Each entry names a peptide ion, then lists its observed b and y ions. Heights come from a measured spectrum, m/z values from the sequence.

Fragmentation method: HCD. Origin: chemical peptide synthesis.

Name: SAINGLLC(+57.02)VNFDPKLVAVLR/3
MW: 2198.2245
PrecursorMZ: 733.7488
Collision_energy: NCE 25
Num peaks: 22
159.08 14 b2
175.12 3 y1
272.16 18 b3
386.20 9 b4
443.22 8 b5
448.31 23 y8²⁺
458.31 3 y4
505.82 3 y9²⁺
556.31 7 b6
579.36 4 y10²⁺
636.38 11 y11²⁺
669.39 7 b7
685.91 15 y12²⁺
765.93 62 y13²⁺
822.47 100 y14²⁺
879.01 19 y15²⁺
895.61 17 y8
907.52 62 y16²⁺
956.52 7 b18²⁺
964.54 80 y17²⁺
1013.06 5 b19²⁺
1021.08 8 y18²⁺

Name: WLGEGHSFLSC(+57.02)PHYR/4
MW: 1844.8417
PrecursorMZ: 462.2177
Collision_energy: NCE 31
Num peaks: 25
175.12 12 y1
238.12 5 y3²⁺
286.65 32 y4²⁺
300.17 3 b2
338.18 19 y2
366.67 10 y5²⁺
410.18 7 y6²⁺
435.20 12 y10³⁺
454.21 9 y11³⁺
457.71 1 b8²⁺
466.72 10 y7²⁺
475.24 18 y3
516.23 22 y13³⁺
540.26 6 y8²⁺
553.93 10 y14³⁺
572.29 100 y4
583.77 7 y9²⁺
652.30 3 y10²⁺
680.81 5 y11²⁺
732.32 19 y5
773.85 9 y13²⁺
819.36 41 y6
932.44 14 y7
1079.51 5 y8
1166.54 6 y9

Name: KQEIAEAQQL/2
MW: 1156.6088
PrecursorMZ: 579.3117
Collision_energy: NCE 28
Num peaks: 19
132.10 12 y1
257.16 5 b2
260.16 47 y2
285.67 2 b5²⁺
350.19 10 b6²⁺
385.71 33 b7²⁺
386.20 21 b3
388.22 6 y3
449.74 15 b8²⁺
459.26 5 y4
499.29 38 b4
513.76 19 b9²⁺
570.32 37 b5
659.34 6 y6
699.37 100 b6
770.40 74 b7
772.42 1 y7
898.46 90 b8
1026.52 17 b9

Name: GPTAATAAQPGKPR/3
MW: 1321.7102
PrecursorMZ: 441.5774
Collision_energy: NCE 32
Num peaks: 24
155.08 24 b2
175.12 4 y1
256.13 9 b3
272.17 10 y2
277.67 20 y5²⁺
327.17 6 b4
341.70 2 y6²⁺
377.22 4 y7²⁺
398.20 4 b5
400.27 2 y3
412.74 8 y8²⁺
457.29 8 y4
463.26 19 y9²⁺
498.78 23 y10²⁺
526.28 2 b12²⁺
534.30 12 y11²⁺
554.34 100 y5
570.29 4 b7
584.83 11 y12²⁺
682.40 12 y6
753.44 15 y7
824.47 10 y8
925.52 4 y9
996.56 3 y10

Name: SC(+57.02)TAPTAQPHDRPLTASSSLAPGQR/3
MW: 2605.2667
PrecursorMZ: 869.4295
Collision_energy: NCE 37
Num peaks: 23
175.12 14 y1
248.07 23 b2
349.12 16 b3
457.25 18 y4
528.29 7 y5
641.37 3 y6
720.90 35 y14²⁺
728.40 3 y7
778.41 5 y15²⁺
815.44 4 y8
846.94 6 y16²⁺
895.47 73 y17²⁺
902.47 5 y9
959.50 9 y18²⁺
973.51 2 y10
995.02 13 y19²⁺
1045.54 13 y20²⁺
1074.55 4 y11
1094.07 100 y21²⁺
1129.59 15 y22²⁺
1180.11 12 y23²⁺
1284.69 18 y13
1440.79 3 y14

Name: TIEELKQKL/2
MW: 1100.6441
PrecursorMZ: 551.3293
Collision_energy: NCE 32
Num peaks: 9
132.10 23 y1
215.14 72 b2
260.20 19 y2
388.26 17 y3
473.22 14 b4
516.35 20 y4
629.43 23 y5
758.48 23 y6
887.52 100 y7

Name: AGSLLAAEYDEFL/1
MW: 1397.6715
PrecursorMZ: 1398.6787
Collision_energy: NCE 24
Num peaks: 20
216.10 1 b3
279.17 2 y2
329.18 4 b4
408.21 1 y3
442.27 17 b5
513.30 35 b6
523.24 2 y4
584.34 43 b7
713.38 81 b8
815.35 15 y6
876.45 55 b9
886.38 26 y7
957.42 23 y8
991.47 52 b10
1070.50 12 y9
1120.52 100 b11
1183.59 4 y10
1267.58 95 b12
1270.62 2 y11
1327.64 1 y12

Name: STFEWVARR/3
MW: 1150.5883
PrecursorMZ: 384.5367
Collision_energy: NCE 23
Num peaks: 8
175.12 2 y1
189.09 9 b2
344.21 7 y5²⁺
402.26 1 y3
408.73 15 y6²⁺
482.26 100 y7²⁺
532.79 15 y8²⁺
687.40 1 y5

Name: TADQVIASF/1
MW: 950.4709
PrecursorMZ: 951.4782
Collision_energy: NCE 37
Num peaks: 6
166.09 11 y1
173.09 88 b2
253.12 11 y2
288.12 68 b3
416.18 100 b4
515.25 39 b5

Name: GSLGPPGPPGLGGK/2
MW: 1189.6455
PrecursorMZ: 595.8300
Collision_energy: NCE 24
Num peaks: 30
145.06 1 b2
147.11 1 y1
204.13 1 y2
258.14 2 b3
261.16 4 y3
315.17 13 b4
341.70 1 y8²⁺
374.24 1 y4
390.22 2 y9²⁺
412.22 4 b5
431.26 1 y5
438.75 100 y10²⁺
467.26 37 y11²⁺
509.27 1 b6
523.80 15 y12²⁺
528.31 2 y6
566.29 3 b7
567.32 1 y13²⁺
625.37 8 y7
663.35 1 b8
682.39 5 y8
760.40 1 b9
779.44 21 y9
817.42 1 b10
876.49 25 y10
930.50 2 b11
933.52 13 y11
987.53 1 b12
1044.55 1 b13
1046.60 1 y12